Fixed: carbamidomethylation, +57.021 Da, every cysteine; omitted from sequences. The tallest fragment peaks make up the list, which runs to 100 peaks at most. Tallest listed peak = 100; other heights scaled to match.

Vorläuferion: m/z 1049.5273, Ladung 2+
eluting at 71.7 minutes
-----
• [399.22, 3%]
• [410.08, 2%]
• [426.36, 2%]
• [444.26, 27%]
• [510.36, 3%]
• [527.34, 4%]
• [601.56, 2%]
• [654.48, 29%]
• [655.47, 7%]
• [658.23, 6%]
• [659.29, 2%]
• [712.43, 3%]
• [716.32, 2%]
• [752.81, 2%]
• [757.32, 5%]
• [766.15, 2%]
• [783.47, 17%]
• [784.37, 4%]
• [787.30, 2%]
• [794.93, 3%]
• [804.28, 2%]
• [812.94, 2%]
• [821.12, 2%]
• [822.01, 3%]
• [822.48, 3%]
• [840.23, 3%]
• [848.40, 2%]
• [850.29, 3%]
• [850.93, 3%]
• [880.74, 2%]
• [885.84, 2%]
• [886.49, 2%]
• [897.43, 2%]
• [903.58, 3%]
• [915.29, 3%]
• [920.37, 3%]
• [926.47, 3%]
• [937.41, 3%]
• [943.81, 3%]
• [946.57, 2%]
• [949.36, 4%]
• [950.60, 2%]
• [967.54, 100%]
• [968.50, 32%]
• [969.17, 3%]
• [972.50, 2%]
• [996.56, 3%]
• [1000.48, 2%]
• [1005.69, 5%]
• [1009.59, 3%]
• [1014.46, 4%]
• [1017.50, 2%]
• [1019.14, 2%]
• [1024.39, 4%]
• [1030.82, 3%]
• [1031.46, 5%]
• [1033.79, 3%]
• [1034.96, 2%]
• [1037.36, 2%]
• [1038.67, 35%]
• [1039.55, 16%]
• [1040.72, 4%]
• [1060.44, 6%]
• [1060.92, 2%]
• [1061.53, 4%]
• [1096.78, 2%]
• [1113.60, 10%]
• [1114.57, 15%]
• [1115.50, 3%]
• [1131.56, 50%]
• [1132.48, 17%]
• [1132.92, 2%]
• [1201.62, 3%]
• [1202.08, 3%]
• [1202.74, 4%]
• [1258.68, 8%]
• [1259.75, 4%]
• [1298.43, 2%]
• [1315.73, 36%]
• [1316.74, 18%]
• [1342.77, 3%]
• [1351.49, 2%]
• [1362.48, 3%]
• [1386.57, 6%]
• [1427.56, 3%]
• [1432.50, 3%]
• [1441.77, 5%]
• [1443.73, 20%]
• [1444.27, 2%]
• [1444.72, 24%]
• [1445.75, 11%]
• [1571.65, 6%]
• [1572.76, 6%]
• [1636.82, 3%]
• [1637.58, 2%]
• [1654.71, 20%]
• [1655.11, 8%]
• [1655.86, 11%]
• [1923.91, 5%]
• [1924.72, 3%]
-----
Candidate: VLDAQQGAGGYAPSEPIPTAR
Certainty: high, 99%
Modifications: none
Chemical formula: C91H144N26O31
Calculated monoisotopic mass: 2097.0491 Da
Matched intensity: 71%
Backbone bonds with an ion: 12 of 20
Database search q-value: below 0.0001
Protein: ABC transporter domain-containing protein (AB1Y20_000011, A0AB34K776)
Location: 814-834
Species: Prymnesium parvum
Observed mass: 2097.040 Da
Residues whose order the peaks leave open: V1-A4, P13-E15, P16-I17, P18-A20
Assignments:
399.22,b(4)
426.36,y(4)-H2O
444.26,y(4)
510.36,b(5)-NH3
527.34,b(5)
654.48,y(6)
712.43,b(7)
783.47,y(7) or b(8)
822.48,b(9)-H2O
897.43,b(10)
967.54,y(9)
968.50,y(9) isotope
1038.67,y(10)
1039.55,y(10) isotope
1060.44,b(11)
1113.60,b(12)-H2O
1114.57,b(12)-NH3
1115.50,b(12)-NH3 isotope
1131.56,b(12)
1132.48,b(12) isotope
1201.62,y(11)
1258.68,y(12)
1259.75,y(12) isotope
1315.73,y(13)
1316.74,y(13) isotope
1443.73,y(15)
1444.72,b(15)
1445.75,b(15) isotope
1636.82,b(17)-H2O
1654.71,b(17)
1923.91,b(20)
1924.72,b(20) isotope

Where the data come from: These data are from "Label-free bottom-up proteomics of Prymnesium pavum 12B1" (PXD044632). The sample was prepared from Prymnesium parvum. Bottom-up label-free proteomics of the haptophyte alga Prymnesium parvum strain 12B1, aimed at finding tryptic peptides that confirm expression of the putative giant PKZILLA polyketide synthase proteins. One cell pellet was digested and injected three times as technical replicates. Proteolytic enzyme: trypsin. Tandem mass spectra were obtained on Orbitrap Fusion by means of CID fragmentation. Expect fragment mass errors of up to 0.5 m/z.